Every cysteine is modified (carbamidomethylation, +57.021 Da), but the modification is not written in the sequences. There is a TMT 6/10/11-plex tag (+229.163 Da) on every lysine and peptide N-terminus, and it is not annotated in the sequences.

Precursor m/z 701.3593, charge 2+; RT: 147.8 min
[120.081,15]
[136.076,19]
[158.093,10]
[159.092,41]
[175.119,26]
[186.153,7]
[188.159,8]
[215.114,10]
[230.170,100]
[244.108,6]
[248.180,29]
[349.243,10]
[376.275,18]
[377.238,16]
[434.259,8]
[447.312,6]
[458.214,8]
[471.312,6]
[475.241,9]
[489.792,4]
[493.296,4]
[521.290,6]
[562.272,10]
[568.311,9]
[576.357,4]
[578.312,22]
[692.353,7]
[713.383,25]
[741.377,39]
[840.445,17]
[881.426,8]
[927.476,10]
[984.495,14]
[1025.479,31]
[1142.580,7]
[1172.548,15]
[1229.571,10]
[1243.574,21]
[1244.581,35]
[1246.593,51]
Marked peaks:
120.081 → immonium F
136.076 → immonium Y
158.093 → y1-NH3
159.092 → immonium W
175.119 → y1
215.114 → y2-NH3
230.170 → tag ion
244.108 → internal-GW
349.243 → a1
377.238 → b1
434.259 → b2
458.214 → y4-NH3
475.241 → y4
493.296 → a3
521.290 → b3
562.272 → y5
578.312 → b4
692.353 → precursor-H2O++
713.383 → a5
741.377 → b5
840.445 → b6
881.426 → y8
927.476 → b7
984.495 → b8
1025.479 → y10
Possible peptides: {"FGSGYVSGWGR": "almost certain"}
Mods: only the fixed ones | Molecular formula: C62[13C]4H93N16[15N]O17 | Calculated mass: 1400.7040 Da | Share of listed intensity explained: 67% | Bond coverage: 9 of 10 | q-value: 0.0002 | Protein match: Coagulation factor IX (F9, P00740) | Organism: Homo sapiens | Residues whose order the peaks leave open: W9-G10

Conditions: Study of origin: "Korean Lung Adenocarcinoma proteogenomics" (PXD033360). Source species: Homo sapiens. Proteolysis was carried out with trypsin. The instrument in this experiment was Q Exactive; ions were fragmented by HCD.